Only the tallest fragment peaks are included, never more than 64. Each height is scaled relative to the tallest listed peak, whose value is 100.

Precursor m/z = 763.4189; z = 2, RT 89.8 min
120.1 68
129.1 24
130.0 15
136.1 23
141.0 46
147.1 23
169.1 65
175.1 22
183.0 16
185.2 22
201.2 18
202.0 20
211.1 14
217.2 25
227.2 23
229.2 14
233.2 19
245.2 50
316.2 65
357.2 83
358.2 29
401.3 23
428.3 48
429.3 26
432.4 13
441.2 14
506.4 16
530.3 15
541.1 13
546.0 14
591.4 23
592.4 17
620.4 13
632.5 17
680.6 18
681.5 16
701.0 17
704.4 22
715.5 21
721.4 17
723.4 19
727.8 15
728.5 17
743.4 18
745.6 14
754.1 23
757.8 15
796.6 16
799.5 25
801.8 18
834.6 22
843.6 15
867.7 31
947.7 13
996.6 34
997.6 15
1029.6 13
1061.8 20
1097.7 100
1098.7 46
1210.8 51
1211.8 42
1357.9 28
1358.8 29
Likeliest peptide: APFITEYLYAPLK [99%]
Chemical formula: C76H112N14O19
Bonds covered: 10 of 12
Protein match: DEAD/DEAH box helicase domain-containing protein (TGME49_294350, A0A125YTI6)
Protein's organism: Toxoplasma gondii
Measured neutral mass: 1524.823 Da
Peak annotations: 120.1 (imm(F)), 129.1 (y1-H2O), 136.1 (imm(Y)), 141.0 (a2), 147.1 (y1), 169.1 (b2), 316.2 (b3), 357.2 (y3), 358.2 (y3 isotope), 401.3 (a4), 428.3 (y4), 530.3 (b5), 591.4 (y5), 704.4 (y6), 867.7 (y7), 996.6 (y8), 997.6 (y8 isotope), 1097.7 (y9), 1098.7 (y9 isotope), 1210.8 (y10), 1211.8 (y10 isotope), 1357.9 (y11), 1358.8 (y11 isotope)

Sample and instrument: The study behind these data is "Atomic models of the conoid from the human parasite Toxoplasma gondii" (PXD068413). This one is from Toxoplasma gondii. Cryo-EM structures of the Toxoplasma gondii conoid complexes were determined and conoid proteins identified. Proteomics of isolated conoid preparations (gel-separated, pooled sections) supported protein identification; a single run is deposited. Protein digestion was performed with trypsin. Spectra from Orbitrap Eclipse. Low-resolution MS/MS; allow 0.5 m/z on fragment masses.